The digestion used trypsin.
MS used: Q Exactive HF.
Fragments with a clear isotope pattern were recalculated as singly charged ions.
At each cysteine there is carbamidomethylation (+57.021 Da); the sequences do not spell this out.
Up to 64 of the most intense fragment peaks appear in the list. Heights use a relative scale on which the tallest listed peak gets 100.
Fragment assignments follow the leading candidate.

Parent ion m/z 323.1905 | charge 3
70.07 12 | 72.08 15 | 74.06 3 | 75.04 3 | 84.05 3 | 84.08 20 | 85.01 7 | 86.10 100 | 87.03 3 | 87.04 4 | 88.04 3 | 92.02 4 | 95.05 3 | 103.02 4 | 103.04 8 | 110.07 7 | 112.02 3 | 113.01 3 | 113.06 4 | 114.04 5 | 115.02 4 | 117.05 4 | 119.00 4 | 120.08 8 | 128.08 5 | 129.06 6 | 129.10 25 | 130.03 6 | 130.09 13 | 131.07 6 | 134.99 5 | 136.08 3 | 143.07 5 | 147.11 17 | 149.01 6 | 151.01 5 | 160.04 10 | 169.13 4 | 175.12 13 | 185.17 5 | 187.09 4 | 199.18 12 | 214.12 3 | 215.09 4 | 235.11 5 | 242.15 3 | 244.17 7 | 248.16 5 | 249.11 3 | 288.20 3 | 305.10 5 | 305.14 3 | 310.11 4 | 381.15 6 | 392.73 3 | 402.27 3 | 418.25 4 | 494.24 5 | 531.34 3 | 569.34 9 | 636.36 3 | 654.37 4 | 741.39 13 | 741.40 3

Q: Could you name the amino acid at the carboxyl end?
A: Lysine [K].

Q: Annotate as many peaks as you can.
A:
74.06 y1++
84.08 immonium K-NH3
86.10 immonium L/I
88.04 immonium D
110.07 immonium H
129.10 y1-H2O
130.09 y1-NH3
147.11 y1
199.18 a2
248.16 y2
310.11 int(GDH)
381.15 int(GDHA)
569.34 y5
741.39 y7

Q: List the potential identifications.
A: LLGDHALTK
Confidence in the match: confident

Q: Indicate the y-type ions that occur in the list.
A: y1, y2, y5 and y7.